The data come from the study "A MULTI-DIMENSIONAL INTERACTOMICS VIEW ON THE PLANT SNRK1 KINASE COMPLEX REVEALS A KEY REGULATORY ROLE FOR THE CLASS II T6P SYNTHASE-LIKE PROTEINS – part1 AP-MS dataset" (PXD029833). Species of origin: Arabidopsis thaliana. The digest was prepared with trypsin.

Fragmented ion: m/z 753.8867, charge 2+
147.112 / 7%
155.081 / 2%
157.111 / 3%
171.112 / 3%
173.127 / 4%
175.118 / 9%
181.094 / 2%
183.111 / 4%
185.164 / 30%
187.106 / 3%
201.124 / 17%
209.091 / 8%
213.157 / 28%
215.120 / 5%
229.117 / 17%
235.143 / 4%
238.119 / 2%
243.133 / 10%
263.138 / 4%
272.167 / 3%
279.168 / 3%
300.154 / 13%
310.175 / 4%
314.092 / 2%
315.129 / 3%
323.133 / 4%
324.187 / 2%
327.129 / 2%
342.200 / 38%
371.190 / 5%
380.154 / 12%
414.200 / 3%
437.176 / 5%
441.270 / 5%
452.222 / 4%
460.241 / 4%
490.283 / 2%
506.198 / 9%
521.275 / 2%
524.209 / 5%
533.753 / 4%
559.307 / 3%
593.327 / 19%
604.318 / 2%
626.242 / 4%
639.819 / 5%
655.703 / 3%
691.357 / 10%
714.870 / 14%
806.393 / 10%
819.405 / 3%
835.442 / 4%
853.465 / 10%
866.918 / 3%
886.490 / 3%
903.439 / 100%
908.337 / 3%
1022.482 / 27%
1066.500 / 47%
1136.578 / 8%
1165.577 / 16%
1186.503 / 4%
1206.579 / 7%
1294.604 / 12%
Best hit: VLEVYPDNSETLK
Reliability: very strong
Alternatives: n/a
Elemental formula: C67H107N15O24
Calculated monoisotopic mass: 1505.7613 Da
Precursor mass error: -1.7 ppm
Matched intensity: 61%
Bonds covered: 8 of 12
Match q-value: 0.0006
Protein: VIP6 (AXX17_At2g05260, A0A178VV81)
Protein positions: 369-381
Taxon: Arabidopsis thaliana
Observed mass: 1505.759 Da
Explained peaks: y1 = 147.112, y4 = 490.283, y6 = 691.357, y7 = 806.393, y8 = 903.439, y8 2+ = 452.222, y9 = 1066.500, y9 2+ = 533.753, y10 = 1165.577, y11 = 1294.604, b2 = 213.157, b3 = 342.200, b4 = 441.270, y5-H2O = 559.307, b3-H2O = 324.187, a2 = 185.164, int EV-CO = 201.124, int EV = 229.117, int VY-CO = 235.143, int LE = 243.133, int VY = 263.138, int PDN = 327.129